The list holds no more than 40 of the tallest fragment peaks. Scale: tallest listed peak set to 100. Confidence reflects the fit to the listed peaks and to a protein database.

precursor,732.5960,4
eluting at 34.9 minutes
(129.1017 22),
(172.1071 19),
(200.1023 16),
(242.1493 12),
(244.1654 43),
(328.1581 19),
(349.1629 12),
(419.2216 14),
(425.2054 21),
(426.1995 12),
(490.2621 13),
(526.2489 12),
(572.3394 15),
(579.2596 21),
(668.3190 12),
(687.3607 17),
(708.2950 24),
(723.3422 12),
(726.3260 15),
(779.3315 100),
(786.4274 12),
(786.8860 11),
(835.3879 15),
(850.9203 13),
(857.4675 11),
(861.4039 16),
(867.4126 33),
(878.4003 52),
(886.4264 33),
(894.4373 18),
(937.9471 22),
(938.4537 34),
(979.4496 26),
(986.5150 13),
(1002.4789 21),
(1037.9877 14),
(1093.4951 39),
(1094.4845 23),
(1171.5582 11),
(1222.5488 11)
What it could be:
1. [Carbamidomethyl]-AAQPPTETAESSQAEEEKEAVDEAKPK: 0.65
Observed mass: 2926.355 Da
Annotated peaks:
(129.1017 22) = y1-H2O,
(172.1071 19) = a2,
(200.1023 16) = b2,
(242.1493 12) = n/a,
(244.1654 43) = y2,
(328.1581 19) = b3,
(349.1629 12) = n/a,
(419.2216 14) = n/a,
(425.2054 21) = n/a,
(426.1995 12) = n/a,
(490.2621 13) = n/a,
(526.2489 12) = internal PPTET,
(572.3394 15) = y5,
(579.2596 21) = n/a,
(668.3190 12) = n/a,
(687.3607 17) = y6,
(708.2950 24) = n/a,
(723.3422 12) = n/a,
(726.3260 15) = n/a,
(779.3315 100) = n/a,
(786.4274 12) = y7,
(786.8860 11) = y14++,
(835.3879 15) = b8-H2O,
(850.9203 13) = y15++,
(857.4675 11) = y8,
(861.4039 16) = n/a,
(867.4126 33) = y24+++,
(878.4003 52) = n/a,
(886.4264 33) = n/a,
(894.4373 18) = y16++,
(937.9471 22) = y17++,
(938.4537 34) = y17++ iso1,
(979.4496 26) = n/a,
(986.5150 13) = y9,
(1002.4789 21) = y18++,
(1037.9877 14) = y19++,
(1093.4951 39) = n/a,
(1094.4845 23) = n/a,
(1171.5582 11) = n/a,
(1222.5488 11) = n/a

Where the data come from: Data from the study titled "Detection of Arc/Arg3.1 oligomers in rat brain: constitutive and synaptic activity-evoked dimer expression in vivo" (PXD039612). The sample was prepared from Rattus norvegicus. Proteolysis: trypsin. Acquired on Orbitrap Exploris 480 with HCD.